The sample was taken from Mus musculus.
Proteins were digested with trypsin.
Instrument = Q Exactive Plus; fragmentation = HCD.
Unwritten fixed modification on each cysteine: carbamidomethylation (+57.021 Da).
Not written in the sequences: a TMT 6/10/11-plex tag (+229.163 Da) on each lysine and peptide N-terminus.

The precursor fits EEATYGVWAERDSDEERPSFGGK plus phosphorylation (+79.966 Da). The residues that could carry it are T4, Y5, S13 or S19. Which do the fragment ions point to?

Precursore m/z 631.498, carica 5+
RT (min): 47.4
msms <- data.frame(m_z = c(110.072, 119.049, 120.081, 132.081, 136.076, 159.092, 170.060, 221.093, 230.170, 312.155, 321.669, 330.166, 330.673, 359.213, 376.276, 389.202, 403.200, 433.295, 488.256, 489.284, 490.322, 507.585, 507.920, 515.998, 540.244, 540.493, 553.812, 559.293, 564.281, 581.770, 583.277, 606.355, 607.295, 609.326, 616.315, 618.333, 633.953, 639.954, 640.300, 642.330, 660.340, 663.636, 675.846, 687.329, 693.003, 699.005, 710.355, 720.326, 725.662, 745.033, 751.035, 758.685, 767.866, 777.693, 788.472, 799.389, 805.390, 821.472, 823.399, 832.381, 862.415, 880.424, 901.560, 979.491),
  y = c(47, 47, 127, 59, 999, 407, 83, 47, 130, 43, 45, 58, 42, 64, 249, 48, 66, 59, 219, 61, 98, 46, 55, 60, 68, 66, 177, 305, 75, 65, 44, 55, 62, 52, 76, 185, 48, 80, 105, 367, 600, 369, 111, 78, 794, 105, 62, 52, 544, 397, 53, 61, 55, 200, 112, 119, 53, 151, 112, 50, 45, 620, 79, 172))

S13 carries the modification: EEATYGVWAERDS(+79.97)DEERPSFGGK. What is seen for y8^2+ at 553.812, y9^2+ at 618.333 and y6 at 821.472 fits S13 and does not fit S19. Compatible with y15^3+ at 663.636, y16^3+ at 725.662 and b6 at 880.424: S13. Not compatible: Y5. On the basis of b4 at 660.340, y16^3+ at 725.662 and b6 at 880.424, the site that fits is S13, not T4.

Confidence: 99%
Ion assignments: 376.28: y1, 433.30: y2, 490.32: y3, 821.47: y6, 553.81: y8^2+, 618.33: y9^2+, 675.85: y10^2+, 639.95: y14^3+, 663.64: y15^3+, 725.66: y16^3+, 758.69: y17^3+, 777.69: y18^3+, 359.21: b1, 488.26: b2, 559.29: b3, 660.34: b4, 823.40: b5, 880.42: b6, 979.49: b7, 609.33: y9-18^2+, 710.36: y11-98^2+, 767.87: y12-98^2+, 642.33: b4-18, 805.39: b5-18, 862.42: b6-18, 221.09: internal-YG, 120.08: imm. F, 136.08: imm. Y, 159.09: imm. W, 230.17: cleaved tag